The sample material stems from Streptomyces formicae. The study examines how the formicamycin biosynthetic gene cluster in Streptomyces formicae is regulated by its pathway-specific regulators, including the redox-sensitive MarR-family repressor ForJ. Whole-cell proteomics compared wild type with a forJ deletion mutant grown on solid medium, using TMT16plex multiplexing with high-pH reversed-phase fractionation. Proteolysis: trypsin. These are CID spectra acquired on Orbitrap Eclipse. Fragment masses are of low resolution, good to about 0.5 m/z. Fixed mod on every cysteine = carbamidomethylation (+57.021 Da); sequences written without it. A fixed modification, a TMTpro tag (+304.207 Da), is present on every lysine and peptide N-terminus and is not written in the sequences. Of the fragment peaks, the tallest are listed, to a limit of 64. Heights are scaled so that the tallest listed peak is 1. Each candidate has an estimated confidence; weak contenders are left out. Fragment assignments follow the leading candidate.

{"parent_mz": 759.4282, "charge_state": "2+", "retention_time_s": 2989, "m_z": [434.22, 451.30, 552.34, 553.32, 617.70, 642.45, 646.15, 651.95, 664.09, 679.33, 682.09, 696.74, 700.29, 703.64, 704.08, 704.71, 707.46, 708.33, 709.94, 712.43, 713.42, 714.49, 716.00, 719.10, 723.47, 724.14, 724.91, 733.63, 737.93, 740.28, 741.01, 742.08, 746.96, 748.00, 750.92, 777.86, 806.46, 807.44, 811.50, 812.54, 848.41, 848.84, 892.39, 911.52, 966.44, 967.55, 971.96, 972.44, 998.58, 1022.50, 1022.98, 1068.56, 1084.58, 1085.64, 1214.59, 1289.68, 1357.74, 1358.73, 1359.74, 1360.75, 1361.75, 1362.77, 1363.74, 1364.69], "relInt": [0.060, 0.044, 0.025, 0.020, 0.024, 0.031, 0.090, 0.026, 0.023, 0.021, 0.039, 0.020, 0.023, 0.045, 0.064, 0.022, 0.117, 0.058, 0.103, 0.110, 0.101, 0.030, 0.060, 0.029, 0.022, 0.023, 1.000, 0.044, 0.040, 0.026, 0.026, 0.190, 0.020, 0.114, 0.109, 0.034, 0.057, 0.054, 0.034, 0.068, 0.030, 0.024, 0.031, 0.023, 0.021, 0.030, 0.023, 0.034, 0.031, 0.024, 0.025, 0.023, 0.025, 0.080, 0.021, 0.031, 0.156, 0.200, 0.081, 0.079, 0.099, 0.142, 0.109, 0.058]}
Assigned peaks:
- 451.30: y1 +K
- 552.34: y2 +T
- 712.43: y3 +C
- 811.50: y4 +V
- 1084.58: y7 +SSV
- 707.46: b4
- 806.46: b5 +V
- 966.44: b6 +C
- 708.33: b4 isotope
Peptide: ESSVVCTK, 70%
Neutral mass: 1516.842 Da